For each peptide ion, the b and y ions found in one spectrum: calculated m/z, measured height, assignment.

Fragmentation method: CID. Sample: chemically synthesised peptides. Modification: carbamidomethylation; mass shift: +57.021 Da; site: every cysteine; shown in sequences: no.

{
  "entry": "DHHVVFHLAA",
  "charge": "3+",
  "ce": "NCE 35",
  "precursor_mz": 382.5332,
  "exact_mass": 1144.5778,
  "peaks": {"161.092": [7, "y2"], "245.114": [2, "b4 2+"], "253.093": [5, "b2"], "274.176": [2, "y3"], "294.648": [7, "b5 2+"], "329.190": [56, "y6 2+"], "368.182": [8, "b6 2+"], "390.152": [8, "b3"], "411.235": [2, "y4"], "436.712": [100, "b7 2+"], "447.253": [4, "y8 2+"], "489.220": [7, "b4"], "493.254": [39, "b8 2+"], "528.772": [24, "b9 2+"], "558.303": [14, "y5"], "657.372": [4, "y6"], "735.357": [2, "b6"]}
}

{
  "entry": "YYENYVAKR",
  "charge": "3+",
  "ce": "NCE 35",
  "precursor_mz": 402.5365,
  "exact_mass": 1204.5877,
  "peaks": {"175.119": [8, "y1"], "303.214": [2, "y2"], "318.695": [2, "y5 2+"], "327.134": [16, "b2"], "374.251": [11, "y3"], "375.716": [16, "y6 2+"], "440.238": [100, "y7 2+"], "456.177": [1, "b3"], "473.319": [4, "y4"], "516.245": [1, "b8 2+"], "521.769": [95, "y8 2+"], "570.219": [1, "b4"], "636.383": [1, "y5"], "733.283": [2, "b5"]}
}

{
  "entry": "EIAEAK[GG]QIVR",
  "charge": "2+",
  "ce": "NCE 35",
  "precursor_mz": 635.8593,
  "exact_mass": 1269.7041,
  "peaks": {"243.134": [5, "b2"], "274.187": [19, "y2"], "314.171": [4, "b3"], "387.271": [14, "y3"], "414.756": [11, "y6 2+"], "442.727": [1, "b7 2+"], "443.214": [6, "b4"], "479.277": [10, "y7 2+"], "514.251": [6, "b5"], "515.330": [100, "y4"], "571.338": [10, "y9 2+"], "756.389": [9, "b6"], "757.468": [32, "y5"], "828.505": [41, "y6"], "884.447": [5, "b7"], "957.548": [19, "y7"], "997.531": [8, "b8"], "1028.585": [18, "y8"], "1096.600": [16, "b9"]}
}

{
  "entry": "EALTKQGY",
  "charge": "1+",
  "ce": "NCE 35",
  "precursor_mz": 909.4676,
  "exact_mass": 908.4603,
  "peaks": {"314.171": [4, "b3"], "367.161": [6, "y3"], "415.219": [28, "b4"], "495.256": [27, "y4"], "543.314": [19, "b5"], "596.304": [39, "y5"], "671.372": [100, "b6"], "709.388": [26, "y6"], "728.394": [34, "b7"], "780.425": [14, "y7"]}
}

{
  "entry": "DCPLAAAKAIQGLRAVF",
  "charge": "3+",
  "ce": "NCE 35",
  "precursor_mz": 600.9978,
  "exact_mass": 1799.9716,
  "peaks": {"276.065": [17, "b2"], "449.726": [1, "b9 2+"], "486.202": [3, "b4"], "487.793": [2, "y9 2+"], "492.293": [3, "y4"], "506.268": [3, "b10 2+"], "551.840": [1, "y10 2+"], "557.239": [4, "b5"], "570.298": [4, "b11 2+"], "587.359": [6, "y11 2+"], "622.877": [8, "y12 2+"], "628.276": [1, "b6"], "658.396": [10, "y13 2+"], "662.398": [6, "y6"], "699.313": [1, "b7"], "714.938": [4, "y14 2+"], "733.401": [2, "b14 2+"], "763.464": [100, "y15 2+"], "768.919": [4, "b15 2+"], "790.457": [7, "y7"], "818.454": [26, "b16 2+"], "898.445": [2, "b9"]}
}

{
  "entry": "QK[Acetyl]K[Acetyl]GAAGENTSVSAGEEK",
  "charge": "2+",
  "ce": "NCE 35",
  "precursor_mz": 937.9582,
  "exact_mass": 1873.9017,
  "peaks": {"276.155": [2, "y2"], "299.171": [9, "b2"], "405.198": [2, "y3"], "462.219": [17, "y4"], "469.277": [9, "b3"], "526.298": [1, "b4"], "533.257": [18, "y5"], "535.267": [1, "b10 2+"], "597.336": [6, "b5"], "620.289": [100, "y6"], "628.318": [1, "b12 2+"], "668.373": [10, "b6"], "671.833": [2, "b13 2+"], "675.313": [1, "y14 2+"], "703.823": [1, "y15 2+"], "707.352": [3, "b14 2+"], "719.357": [18, "y7"], "725.394": [4, "b7"], "788.876": [36, "y16 2+"], "806.389": [22, "y8"], "854.437": [6, "b8"], "873.929": [13, "y17 2+"], "907.437": [14, "y9"], "968.480": [5, "b9"], "1021.480": [32, "y10"], "1069.527": [3, "b10"], "1150.522": [8, "y11"], "1156.559": [3, "b11"], "1207.544": [78, "y12"], "1255.628": [12, "b12"], "1278.581": [52, "y13"], "1342.660": [4, "b13"], "1349.618": [13, "y14"], "1406.639": [56, "y15"], "1413.697": [6, "b14"], "1576.745": [28, "y16"], "1599.761": [3, "b16"], "1728.803": [2, "b17"]}
}